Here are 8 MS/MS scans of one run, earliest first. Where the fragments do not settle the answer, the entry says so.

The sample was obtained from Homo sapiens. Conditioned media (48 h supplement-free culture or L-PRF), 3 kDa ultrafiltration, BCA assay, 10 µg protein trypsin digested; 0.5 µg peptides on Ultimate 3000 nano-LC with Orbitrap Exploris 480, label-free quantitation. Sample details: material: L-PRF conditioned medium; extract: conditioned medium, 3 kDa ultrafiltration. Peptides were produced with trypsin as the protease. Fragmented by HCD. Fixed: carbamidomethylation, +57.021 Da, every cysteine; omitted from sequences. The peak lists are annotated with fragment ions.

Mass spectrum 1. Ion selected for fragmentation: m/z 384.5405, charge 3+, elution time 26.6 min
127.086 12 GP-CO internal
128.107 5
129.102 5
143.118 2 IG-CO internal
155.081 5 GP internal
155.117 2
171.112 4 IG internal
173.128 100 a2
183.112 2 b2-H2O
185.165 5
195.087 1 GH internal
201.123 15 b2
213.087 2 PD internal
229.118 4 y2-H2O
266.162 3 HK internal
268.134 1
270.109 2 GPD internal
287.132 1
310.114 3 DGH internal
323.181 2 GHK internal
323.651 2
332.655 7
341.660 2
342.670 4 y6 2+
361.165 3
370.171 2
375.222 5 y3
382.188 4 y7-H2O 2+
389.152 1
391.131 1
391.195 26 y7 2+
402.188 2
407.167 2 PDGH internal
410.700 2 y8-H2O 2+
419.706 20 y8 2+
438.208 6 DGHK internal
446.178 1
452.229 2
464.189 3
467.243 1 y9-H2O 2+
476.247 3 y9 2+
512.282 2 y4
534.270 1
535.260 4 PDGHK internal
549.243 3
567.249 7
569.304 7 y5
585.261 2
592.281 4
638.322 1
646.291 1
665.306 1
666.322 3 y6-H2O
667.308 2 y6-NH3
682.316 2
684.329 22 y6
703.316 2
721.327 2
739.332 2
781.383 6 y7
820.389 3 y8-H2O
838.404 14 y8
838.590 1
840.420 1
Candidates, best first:
- TVIGPDGHKEV - high, 99%
Mods: none
Elemental formula: C50H82N14O17
Monoisotopic mass: 1150.5982 Da
Mass error: +1.2 ppm
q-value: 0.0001

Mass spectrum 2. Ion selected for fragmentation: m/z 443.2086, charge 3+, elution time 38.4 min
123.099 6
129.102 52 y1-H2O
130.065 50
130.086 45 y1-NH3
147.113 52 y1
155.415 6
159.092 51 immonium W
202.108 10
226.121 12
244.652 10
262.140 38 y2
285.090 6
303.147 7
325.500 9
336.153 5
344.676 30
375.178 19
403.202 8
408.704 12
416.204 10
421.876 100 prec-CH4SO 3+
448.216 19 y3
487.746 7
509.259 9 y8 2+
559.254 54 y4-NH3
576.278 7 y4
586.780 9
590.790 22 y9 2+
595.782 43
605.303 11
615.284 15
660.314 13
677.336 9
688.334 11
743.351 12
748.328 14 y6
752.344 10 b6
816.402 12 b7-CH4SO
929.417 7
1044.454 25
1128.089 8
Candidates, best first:
- M(ox)YRIGDQWDK - high, 99%
Mods: oxidation on M1
Elemental formula: C58H86N16O18S
Monoisotopic mass: 1326.6027 Da
Mass error: +1.0 ppm
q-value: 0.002

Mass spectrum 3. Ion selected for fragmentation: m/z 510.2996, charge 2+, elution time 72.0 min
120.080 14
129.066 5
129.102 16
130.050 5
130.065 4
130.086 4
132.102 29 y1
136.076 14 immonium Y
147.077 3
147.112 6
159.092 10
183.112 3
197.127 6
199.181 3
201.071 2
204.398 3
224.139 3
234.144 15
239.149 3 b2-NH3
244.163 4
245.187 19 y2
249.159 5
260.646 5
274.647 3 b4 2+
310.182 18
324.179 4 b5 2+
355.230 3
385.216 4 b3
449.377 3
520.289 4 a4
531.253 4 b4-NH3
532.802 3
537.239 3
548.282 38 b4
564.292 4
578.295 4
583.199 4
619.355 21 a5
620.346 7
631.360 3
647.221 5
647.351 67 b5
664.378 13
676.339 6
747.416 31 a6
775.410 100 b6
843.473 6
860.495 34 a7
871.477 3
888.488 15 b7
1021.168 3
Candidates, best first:
- VREYVQLI - high, 98%
Mods: none
Elemental formula: C47H78N12O13
Monoisotopic mass: 1018.5811 Da
Mass error: +3.4 ppm
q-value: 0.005

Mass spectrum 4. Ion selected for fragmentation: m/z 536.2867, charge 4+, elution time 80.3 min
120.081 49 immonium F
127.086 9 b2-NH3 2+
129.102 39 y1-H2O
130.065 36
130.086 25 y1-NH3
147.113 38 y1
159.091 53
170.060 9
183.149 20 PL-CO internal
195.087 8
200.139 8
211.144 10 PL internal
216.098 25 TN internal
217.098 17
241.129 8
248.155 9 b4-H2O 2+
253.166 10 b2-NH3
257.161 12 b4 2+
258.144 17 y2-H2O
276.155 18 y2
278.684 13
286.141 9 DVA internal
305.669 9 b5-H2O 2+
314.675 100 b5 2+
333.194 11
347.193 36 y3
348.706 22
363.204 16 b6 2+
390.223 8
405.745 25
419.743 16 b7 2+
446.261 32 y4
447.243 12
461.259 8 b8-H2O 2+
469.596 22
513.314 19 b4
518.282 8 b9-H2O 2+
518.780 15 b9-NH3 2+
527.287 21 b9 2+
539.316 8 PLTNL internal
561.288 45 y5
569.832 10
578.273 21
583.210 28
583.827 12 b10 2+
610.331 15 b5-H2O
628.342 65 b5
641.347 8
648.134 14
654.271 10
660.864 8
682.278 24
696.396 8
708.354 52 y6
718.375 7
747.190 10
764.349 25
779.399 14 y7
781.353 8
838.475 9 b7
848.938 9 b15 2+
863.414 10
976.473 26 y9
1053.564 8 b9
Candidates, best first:
- LRKDDPLTNLNT(-h2o)AFDVAEK - fairly high, 85%
- anything else - very low, 15%
Mods: dehydration on T12
Elemental formula: C94H152N26O31
Monoisotopic mass: 2141.1117 Da
Mass error: +2.8 ppm
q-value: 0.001

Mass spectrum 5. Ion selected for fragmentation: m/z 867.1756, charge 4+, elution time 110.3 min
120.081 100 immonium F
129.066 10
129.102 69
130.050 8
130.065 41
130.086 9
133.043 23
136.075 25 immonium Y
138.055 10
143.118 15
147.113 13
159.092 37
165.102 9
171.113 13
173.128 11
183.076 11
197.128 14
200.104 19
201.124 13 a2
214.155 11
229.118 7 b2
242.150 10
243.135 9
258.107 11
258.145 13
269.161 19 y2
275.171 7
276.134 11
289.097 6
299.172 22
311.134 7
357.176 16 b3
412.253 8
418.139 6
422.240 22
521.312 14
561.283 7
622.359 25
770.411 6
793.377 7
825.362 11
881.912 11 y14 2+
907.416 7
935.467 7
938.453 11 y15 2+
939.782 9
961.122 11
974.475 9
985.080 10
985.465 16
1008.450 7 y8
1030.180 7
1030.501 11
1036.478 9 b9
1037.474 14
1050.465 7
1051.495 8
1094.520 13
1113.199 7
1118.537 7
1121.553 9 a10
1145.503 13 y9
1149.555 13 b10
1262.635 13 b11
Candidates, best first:
- IDQLEGDHQLIQEALIFDNKHTNYTMEHI - fairly high, 90%
Mods: none
Elemental formula: C152H233N41O50S
Monoisotopic mass: 3464.6671 Da
Mass error: +1.8 ppm
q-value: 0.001

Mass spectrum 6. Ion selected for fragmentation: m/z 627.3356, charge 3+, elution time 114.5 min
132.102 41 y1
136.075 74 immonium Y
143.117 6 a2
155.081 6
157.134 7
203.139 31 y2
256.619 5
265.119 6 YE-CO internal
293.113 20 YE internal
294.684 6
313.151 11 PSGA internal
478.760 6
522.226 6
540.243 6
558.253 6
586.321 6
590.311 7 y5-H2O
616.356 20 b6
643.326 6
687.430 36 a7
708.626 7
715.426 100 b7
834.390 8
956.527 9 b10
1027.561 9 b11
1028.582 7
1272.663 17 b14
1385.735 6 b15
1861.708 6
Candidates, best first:
- GLFRAAVPSGASTGIYEAL - fairly high, 90%
Mods: none
Elemental formula: C85H134N22O26
Monoisotopic mass: 1878.9840 Da
Mass error: +0.5 ppm
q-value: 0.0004

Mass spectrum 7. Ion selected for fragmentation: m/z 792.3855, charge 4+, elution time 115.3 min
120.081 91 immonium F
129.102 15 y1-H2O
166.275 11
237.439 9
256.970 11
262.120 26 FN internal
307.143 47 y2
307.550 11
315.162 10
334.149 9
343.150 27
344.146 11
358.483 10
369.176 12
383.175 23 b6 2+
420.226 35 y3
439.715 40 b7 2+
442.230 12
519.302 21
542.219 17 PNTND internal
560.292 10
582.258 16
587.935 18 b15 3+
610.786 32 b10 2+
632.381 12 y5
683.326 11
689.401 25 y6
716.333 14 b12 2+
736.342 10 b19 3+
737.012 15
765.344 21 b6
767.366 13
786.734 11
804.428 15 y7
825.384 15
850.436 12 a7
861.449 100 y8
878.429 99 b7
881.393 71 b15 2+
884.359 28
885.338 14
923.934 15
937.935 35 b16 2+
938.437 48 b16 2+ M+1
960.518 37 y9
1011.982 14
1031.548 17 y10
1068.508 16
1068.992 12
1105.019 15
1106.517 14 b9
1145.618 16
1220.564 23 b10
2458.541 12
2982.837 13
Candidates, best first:
- PDCRHVIPMNPNTNDLFNAVGDGIVLCK - high, 99%
Mods: only the fixed ones
Elemental formula: C135H216N40O42S3
Monoisotopic mass: 3165.5158 Da
Mass error: -0.9 ppm
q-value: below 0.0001

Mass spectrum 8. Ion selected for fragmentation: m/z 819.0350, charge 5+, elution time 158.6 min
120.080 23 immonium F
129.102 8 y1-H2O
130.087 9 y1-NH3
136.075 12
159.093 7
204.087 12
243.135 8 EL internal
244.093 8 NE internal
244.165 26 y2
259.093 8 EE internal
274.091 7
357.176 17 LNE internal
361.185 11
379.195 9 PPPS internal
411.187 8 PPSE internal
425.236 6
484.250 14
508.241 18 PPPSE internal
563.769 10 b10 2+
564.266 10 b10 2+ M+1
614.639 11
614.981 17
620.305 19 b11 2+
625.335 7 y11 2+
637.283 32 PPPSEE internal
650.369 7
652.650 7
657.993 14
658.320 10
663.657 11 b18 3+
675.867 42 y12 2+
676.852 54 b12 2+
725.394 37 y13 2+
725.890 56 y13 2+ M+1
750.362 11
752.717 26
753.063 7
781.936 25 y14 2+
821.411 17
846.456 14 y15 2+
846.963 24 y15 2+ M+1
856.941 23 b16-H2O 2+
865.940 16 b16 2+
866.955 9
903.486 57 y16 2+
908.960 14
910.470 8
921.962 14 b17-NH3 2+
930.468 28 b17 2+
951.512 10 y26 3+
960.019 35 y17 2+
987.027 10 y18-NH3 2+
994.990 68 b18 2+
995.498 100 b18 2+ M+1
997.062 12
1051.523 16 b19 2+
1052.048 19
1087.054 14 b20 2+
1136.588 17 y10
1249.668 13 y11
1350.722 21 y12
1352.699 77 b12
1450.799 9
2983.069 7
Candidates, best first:
- SGN(deam)TFRPEVHLLPPPSEELALNELVTLTCLARGFSPK - medium, 80%
- anything else - very low, 20%